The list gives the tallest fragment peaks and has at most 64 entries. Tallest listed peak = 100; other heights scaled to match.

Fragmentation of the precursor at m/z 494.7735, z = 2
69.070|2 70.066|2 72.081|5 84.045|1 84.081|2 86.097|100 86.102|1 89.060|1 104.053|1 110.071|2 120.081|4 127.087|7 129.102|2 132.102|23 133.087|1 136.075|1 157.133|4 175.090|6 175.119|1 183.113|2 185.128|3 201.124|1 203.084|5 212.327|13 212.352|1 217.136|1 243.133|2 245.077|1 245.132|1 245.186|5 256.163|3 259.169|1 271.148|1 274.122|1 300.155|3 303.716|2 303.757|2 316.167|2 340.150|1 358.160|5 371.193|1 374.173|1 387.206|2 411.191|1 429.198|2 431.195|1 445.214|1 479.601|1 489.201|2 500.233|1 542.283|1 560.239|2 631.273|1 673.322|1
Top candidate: AMLEDIAIL
Chance of being right: 0.99
Could also be: none in contention
Modifications: none; Calculated monoisotopic mass: 987.5311 Da; Mass error: +1.4 ppm; Explained intensity: 72%; Bonds covered: 7 of 8; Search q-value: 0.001; Measured neutral mass: 987.532 Da; Termini: one end was not made by the enzyme; Residues the ladder does not order: A1-M2
Ion assignments:
69.070|2 [?] 70.066|2 [?] 72.081|5 [?] 84.045|1 [imm E-H2O] 84.081|2 [?] 86.097|100 [imm L/I] 86.102|1 [?] 89.060|1 [?] 104.053|1 [imm M] 110.071|2 [?] 120.081|4 [?] 127.087|7 [?] 129.102|2 [?] 132.102|23 [y1] 133.087|1 [?] 136.075|1 [?] 157.133|4 [int(IA-CO)] 175.090|6 [a2] 175.119|1 [?] 183.113|2 [?] 185.128|3 [int(IA)] 201.124|1 [?] 203.084|5 [b2] 212.327|13 [?] 212.352|1 [?] 217.136|1 [int(ML-CO)] 243.133|2 [int(LE)] 245.077|1 [int(ED)] 245.132|1 [int(ML)] 245.186|5 [y2] 256.163|3 [?] 259.169|1 [?] 271.148|1 [?] 274.122|1 [?] 300.155|3 [int(DIA)] 303.716|2 [?] 303.757|2 [?] 316.167|2 [b3] 340.150|1 [int(LED-H2O)] 358.160|5 [int(LED)] 371.193|1 [?] 374.173|1 [int(MLE)] 387.206|2 [?] 411.191|1 [?] 429.198|2 [int(EDIA)] 431.195|1 [?] 445.214|1 [b4] 479.601|1 [?] 489.201|2 [int(MLED)] 500.233|1 [?] 542.283|1 [?] 560.239|2 [b5] 631.273|1 [?] 673.322|1 [b6]

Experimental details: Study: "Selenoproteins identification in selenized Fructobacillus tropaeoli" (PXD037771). Taxonomy: Fructobacillus tropaeoli. Sample details: strain: CRL 2034; material: cell-free extract; medium: MRSf; time: 24 h growth; extract: size-exclusion chromatography selenium peak fraction, trypsin digest. Proteolysis was carried out with trypsin. Fragmentation by HCD; spectra measured on Q Exactive HF.